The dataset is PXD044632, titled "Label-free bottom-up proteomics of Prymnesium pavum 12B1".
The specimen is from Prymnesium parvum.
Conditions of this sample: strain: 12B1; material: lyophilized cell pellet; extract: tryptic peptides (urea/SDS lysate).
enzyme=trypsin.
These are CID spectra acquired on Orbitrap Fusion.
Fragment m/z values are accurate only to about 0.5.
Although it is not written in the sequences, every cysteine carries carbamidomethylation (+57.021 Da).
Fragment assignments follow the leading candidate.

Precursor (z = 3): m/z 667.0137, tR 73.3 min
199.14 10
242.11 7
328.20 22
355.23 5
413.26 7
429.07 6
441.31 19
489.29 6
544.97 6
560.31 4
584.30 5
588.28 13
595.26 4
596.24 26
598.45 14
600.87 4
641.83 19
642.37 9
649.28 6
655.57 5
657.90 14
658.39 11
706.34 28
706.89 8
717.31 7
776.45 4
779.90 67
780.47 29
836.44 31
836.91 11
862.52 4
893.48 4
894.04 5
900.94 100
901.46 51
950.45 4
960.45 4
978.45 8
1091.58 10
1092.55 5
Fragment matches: 584.30 = y5; 598.45 = y12(2+); 641.83 = y13(2+); 706.34 = y14(2+); 779.90 = y15(2+); 836.44 = y16(2+); 900.94 = y17(2+); 950.45 = y18(2+); 199.14 = b2; 328.20 = b3; 441.31 = b4; 717.31 = b6; 560.31 = a5; 776.45 = a7; 588.28 = b5 or b11(2+)
Assignment: VVEIFESDTPGAVAPPKDK, probability 99%
Error: -5.8 ppm
Explained intensity: 58%
Cleavages seen: 8 of 18
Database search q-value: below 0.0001
Protein match: NAD(P)-binding domain-containing protein (AB1Y20_020616, A0AB34JXU5)
Protein positions: 294-312
Observed mass: 1998.019 Da
Order taken from the database: D8-A14, P15-K19